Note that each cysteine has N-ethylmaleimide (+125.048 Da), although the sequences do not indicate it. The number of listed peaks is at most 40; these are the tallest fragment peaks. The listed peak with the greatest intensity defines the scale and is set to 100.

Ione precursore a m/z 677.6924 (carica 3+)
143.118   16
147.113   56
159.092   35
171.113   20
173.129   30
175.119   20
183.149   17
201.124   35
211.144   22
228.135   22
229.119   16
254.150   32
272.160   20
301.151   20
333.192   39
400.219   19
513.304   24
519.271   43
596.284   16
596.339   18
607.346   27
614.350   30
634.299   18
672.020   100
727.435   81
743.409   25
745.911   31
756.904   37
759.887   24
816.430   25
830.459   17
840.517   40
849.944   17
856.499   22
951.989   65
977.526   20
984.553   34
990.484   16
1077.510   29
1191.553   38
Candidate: KGDVLTLLNSNNKDWWK
Chance of being right: 0.99
Mods: none | Chemical formula: C92H143N25O27 | Precursor error: -1.6 ppm | Matched intensity: 67% | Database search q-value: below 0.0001 | Observed mass: 2030.055 Da | Order not shown by the fragments: G2-D3, N11-K13
Fragment ions:
- precursor-NH3+++, 672.020
- b(7), 727.435
- y(16)++, 951.989
- y(1), 147.113
- y(3), 519.271
- b(8), 840.517
- y(2), 333.192
- y(9), 1191.553
- b(14)++, 756.904
- W immonium, 159.092
- b(6), 614.350
- y(8), 1077.510
- y(13)++, 816.430
- b(5), 513.304
- y(12)++, 759.887
- LN internal, 228.135
- b(3), 301.151
- b(4), 400.219
- b(6)-H2O, 596.339
- y(4), 634.299
- b(15)++, 849.944
- y(7), 990.484
- y(9)++, 596.284

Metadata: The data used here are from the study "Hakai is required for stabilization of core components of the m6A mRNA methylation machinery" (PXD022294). Taxonomy: Drosophila melanogaster. Protease for the digest: trypsin. These are HCD spectra acquired on Q Exactive Plus.